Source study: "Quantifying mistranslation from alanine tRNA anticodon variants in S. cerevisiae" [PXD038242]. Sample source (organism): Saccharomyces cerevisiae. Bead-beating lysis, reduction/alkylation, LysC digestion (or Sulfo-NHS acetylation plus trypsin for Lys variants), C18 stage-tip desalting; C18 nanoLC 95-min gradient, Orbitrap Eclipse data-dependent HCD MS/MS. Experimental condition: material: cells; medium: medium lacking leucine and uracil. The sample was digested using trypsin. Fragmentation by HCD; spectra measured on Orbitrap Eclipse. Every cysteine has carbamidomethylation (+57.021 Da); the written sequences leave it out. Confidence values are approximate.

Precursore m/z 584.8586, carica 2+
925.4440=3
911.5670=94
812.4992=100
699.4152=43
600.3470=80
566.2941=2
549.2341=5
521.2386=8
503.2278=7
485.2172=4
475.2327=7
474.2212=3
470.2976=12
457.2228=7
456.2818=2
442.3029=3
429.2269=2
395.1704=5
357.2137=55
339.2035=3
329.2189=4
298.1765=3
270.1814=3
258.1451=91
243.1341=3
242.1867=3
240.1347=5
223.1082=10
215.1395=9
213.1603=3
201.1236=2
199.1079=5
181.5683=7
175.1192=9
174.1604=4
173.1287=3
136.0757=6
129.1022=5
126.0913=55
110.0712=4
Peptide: SK(ac)VIVPQTVR
Certainty: confident
PTMs: acetylation on K2
Calculated mass: 1167.6976 Da
Error: +4.4 ppm
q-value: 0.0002
Source protein: Nuclear protein STH1/NPS1 (STH1, P32597)
Location: 293-302
Taxon: Saccharomyces cerevisiae
Residues whose order the peaks leave open: S1-K2, P6-V9
Fragment matches: 126.0913 is imm K(ac)-NH3 | 173.1287 is TV-CO internal | 175.1192 is y1 | 201.1236 is TV internal | 213.1603 is VI internal | 240.1347 is b2-H2O | 242.1867 is K(ac)V-CO internal | 258.1451 is b2 | 270.1814 is K(ac)V internal | 329.2189 is a3 | 339.2035 is b3-H2O | 357.2137 is b3 | 442.3029 is a4 | 470.2976 is b4 | 600.3470 is y5 | 699.4152 is y6 | 812.4992 is y7 | 911.5670 is y8